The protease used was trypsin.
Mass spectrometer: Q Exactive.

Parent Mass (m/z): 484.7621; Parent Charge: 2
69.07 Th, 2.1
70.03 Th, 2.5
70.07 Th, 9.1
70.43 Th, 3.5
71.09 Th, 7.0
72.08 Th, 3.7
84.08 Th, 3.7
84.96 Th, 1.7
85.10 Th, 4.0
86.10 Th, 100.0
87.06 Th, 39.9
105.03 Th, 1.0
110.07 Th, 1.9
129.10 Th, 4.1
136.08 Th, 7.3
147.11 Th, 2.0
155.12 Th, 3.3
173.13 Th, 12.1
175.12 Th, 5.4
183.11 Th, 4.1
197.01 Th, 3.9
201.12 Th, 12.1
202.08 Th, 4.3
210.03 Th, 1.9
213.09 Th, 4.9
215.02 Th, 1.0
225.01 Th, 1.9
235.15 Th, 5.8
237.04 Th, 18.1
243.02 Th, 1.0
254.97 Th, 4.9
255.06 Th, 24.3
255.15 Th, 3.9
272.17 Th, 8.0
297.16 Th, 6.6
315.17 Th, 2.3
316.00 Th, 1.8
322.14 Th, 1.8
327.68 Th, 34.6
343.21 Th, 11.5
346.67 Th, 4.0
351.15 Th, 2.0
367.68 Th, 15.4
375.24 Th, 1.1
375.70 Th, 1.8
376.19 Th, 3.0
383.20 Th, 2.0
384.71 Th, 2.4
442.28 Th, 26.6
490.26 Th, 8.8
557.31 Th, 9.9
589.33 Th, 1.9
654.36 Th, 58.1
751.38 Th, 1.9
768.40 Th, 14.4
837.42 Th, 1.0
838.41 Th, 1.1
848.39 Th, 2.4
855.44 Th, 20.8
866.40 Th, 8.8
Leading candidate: ISNPDVAPR, secure, 99%
Molecular formula: C41H69N13O14
Calculated monoisotopic mass: 967.5087 Da
Mass error: +1.0 ppm
Backbone bonds with an ion: 8 of 8
Stretches of unproven order: none
Fragment annotation:
m/z 175.12: y1
m/z 272.17: y2
m/z 343.21: y3
m/z 442.28: y4
m/z 557.31: y5
m/z 654.36: y6
m/z 327.68: y6++
m/z 768.40: y7
m/z 384.71: y7++
m/z 855.44: y8
m/z 201.12: b2
m/z 315.17: b3
m/z 255.15: y2-NH3
m/z 751.38: y7-NH3
m/z 375.70: y7-H2O++
m/z 376.19: y7-NH3++
m/z 837.42: y8-H2O
m/z 838.41: y8-NH3
m/z 183.11: b2-H2O
m/z 297.16: b3-H2O
m/z 173.13: a2
m/z 202.08: SN internal
m/z 213.09: PD internal
m/z 383.20: PDVA internal
m/z 70.07: immonium P
m/z 72.08: immonium V
m/z 86.10: immonium L/I
m/z 87.06: immonium N